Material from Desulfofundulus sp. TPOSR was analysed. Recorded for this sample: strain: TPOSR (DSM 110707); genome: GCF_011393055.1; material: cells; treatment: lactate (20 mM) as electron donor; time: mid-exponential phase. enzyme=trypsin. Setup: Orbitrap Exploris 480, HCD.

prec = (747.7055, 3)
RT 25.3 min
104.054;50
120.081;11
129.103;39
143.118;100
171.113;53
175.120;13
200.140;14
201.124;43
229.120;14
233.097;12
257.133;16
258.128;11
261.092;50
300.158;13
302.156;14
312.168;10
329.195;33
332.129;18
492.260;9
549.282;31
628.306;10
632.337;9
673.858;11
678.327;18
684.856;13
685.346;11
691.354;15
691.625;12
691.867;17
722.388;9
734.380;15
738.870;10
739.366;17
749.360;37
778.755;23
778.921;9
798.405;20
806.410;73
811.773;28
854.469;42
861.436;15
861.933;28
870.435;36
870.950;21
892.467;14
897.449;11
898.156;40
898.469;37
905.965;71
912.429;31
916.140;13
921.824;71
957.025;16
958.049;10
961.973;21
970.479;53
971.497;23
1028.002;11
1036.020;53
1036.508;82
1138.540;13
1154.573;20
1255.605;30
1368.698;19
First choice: AVMEAQGSVLTNKYAEGYPGR
Match confidence: 99%
Competing matches: nothing close
Mods: none
Mass error: +2.3 ppm
Measured neutral mass: 2240.095 Da
Ions assigned: 175.12 y1 | 329.20 y3 | 492.26 y4 | 549.28 y5 | 678.33 y6 | 749.36 y7 | 912.43 y8 | 1154.57 y10 | 1255.61 y11 | 628.31 y11++ | 1368.70 y12 | 684.86 y12++ | 734.38 y13++ | 806.41 y15++ | 870.44 y16++ | 905.97 y17++ | 970.48 y18++ | 1036.02 y19++ | 171.11 b2 | 302.16 b3 | 312.17 y3-NH3 | 861.44 y16-H2O++ | 861.93 y16-NH3++ | 897.45 y17-NH3++ | 961.97 y18-NH3++ | 143.12 a2 | 233.10 int ME-CO | 261.09 int ME | 332.13 int MEA | 104.05 immonium M